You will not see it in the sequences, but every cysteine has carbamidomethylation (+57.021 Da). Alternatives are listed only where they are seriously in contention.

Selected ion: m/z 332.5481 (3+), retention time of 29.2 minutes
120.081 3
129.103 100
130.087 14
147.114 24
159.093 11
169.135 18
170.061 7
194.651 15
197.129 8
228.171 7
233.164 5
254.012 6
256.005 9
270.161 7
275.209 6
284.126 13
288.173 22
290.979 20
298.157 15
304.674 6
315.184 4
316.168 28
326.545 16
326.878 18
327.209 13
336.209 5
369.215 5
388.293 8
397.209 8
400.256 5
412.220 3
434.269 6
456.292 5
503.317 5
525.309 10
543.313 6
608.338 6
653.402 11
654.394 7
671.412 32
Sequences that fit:
- PVKPADLKK (99%)
Elemental formula: C46H82N12O12; Calculated monoisotopic mass: 994.6175 Da; Error: +5.0 ppm; Explained intensity: 68%; Measured neutral mass: 994.622 Da
Assigned peaks: 129.103 is y1-H2O, 130.087 is y1-NH3, 147.114 is y1, 169.135 is a2, 194.651 is y3²⁺, 197.129 is b2, 275.209 is y2, 284.126 is int(PAD), 304.674 is b6²⁺, 326.545 is prec-H2O³⁺, 326.878 is prec-H2O³⁺ isotope, 327.209 is y6-H2O²⁺, 336.209 is y6²⁺, 388.293 is y3, 397.209 is int(PADL), 400.256 is y7²⁺, 412.220 is int(KPAD), 503.317 is y4, 525.309 is int(PADLK), 608.338 is b6, 653.402 is y6-H2O, 654.394 is y6-NH3, 671.412 is y6

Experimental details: Species of origin: Homo sapiens. The data were collected using HCD fragmentation.